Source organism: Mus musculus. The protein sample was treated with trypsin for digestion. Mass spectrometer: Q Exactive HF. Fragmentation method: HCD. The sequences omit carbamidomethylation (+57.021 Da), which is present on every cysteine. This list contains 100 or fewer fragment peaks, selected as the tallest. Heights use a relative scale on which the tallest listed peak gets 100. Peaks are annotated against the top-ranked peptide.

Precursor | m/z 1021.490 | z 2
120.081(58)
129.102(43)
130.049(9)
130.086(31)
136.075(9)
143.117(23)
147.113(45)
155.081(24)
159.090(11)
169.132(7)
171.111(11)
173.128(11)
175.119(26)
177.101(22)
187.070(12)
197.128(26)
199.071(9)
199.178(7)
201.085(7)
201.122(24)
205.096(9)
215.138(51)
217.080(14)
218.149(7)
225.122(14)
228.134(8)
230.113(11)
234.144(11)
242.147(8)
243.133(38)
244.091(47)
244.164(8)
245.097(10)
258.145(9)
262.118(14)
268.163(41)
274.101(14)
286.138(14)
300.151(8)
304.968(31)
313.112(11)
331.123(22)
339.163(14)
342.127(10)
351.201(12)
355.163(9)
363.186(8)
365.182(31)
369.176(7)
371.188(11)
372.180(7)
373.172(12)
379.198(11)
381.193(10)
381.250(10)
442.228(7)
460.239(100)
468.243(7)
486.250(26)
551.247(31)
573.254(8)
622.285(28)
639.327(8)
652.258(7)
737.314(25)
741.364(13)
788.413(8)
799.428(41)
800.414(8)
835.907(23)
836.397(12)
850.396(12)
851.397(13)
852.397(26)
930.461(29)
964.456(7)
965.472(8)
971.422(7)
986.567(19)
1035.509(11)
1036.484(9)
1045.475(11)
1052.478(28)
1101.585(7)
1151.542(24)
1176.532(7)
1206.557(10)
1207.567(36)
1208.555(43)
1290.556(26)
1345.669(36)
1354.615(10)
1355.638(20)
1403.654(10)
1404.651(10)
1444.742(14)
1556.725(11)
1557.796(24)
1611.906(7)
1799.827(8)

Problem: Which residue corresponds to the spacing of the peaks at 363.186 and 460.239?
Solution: The separation is 97.053, consistent with proline (P) at residue mass 97.053.

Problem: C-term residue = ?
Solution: Lysine [K].

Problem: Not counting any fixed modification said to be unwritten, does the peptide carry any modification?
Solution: No.

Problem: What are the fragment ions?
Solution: 147.113 is y1 +K, 363.186 is y3 +SE, 460.239 is y4 +P, 799.428 is y7 +PLE, 930.461 is y8 +M, 1045.475 is y9 +D, 1176.532 is y10 +M, 1290.556 is y11 +N, 1403.654 is y12 +L, 835.907 is y15^2 +PGL, 1799.827 is y16 +E, 243.133 is b2 +LE, 372.180 is b3 +E, 639.327 is b6 +PGL, 129.102 is y1-H2O, 130.086 is y1-NH3, 258.145 is y2-H2O, 442.228 is y4-H2O, 1556.725 is y14-NH3, 225.122 is b2-H2O, 215.138 is a2, 268.163 is PGL internal, 381.250 is PGLL internal, 1404.651 is y12 isotope

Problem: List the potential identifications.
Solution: LEEPGLLNMDMPLEPSEK
Probability: 99%
Further peaks fit a co-eluting peptide: ELGGESNFGDALLDAGESMK, charge 2, m/z 1020.46; its peaks: 365.182 is y3, 551.247 is y5, 622.285 is y6, 737.314 is y7, 850.396 is y8, 1206.557 is y12